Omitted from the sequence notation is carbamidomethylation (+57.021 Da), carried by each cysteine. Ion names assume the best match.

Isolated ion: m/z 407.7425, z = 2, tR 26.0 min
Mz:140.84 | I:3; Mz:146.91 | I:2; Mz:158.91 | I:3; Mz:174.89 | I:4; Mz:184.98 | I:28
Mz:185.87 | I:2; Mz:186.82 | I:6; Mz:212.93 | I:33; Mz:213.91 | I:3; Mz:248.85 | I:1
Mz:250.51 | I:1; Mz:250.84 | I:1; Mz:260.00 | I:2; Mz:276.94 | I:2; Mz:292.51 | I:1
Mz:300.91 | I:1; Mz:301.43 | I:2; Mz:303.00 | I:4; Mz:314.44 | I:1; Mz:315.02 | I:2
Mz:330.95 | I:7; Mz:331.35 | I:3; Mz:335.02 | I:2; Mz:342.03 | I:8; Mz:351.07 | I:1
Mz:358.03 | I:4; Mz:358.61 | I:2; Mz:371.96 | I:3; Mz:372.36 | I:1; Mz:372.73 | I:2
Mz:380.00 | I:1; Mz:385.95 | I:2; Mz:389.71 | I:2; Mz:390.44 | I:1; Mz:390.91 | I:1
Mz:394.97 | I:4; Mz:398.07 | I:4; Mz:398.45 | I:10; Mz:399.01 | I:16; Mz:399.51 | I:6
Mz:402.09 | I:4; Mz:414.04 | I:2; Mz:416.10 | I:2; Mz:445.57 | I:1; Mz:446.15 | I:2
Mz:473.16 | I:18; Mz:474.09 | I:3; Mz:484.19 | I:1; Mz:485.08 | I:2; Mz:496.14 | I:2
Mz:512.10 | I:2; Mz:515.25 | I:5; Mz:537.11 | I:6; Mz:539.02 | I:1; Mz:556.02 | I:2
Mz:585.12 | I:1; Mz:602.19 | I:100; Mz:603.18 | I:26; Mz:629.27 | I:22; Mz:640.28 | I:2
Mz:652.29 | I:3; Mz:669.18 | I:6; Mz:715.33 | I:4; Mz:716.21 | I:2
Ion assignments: 174.89: y1; 303.00: y2; 416.10: y3; 473.16: y4; 602.19: y5; 715.33: y6; 212.93: b2; 342.03: b3; 398.07: y3-H2O; 184.98: a2; 398.45: prec-H2O(2+); 474.09: y4 isotope; 603.18: y5 isotope; 716.21: y6 isotope
What it could be:
- VLEGIQR: confident
Modifications: none
Formula: C35H63N11O11
Calculated mass: 813.4709 Da
Cleavages seen: 6 of 6
Neutral mass: 813.470 Da
Stretches of unproven order: none

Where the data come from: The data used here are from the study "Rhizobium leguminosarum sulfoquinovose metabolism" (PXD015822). Source organism: Rhizobium cf. leguminosarum. Whole-cell lysates in SDS buffer, acetone precipitation, urea/thiourea resuspension, TCEP reduction, chloroacetamide alkylation, overnight trypsin digestion, C18 StageTip cleanup; label-free DDA on LTQ Orbitrap Elite. Conditions of this sample: material: whole cell lysate; treatment: sulfoquinovose. Protease: trypsin. The peptide ions were fragmented by CID; the mass spectrometer was LTQ Orbitrap Elite. Low-resolution MS/MS; allow 0.5 m/z on fragment masses.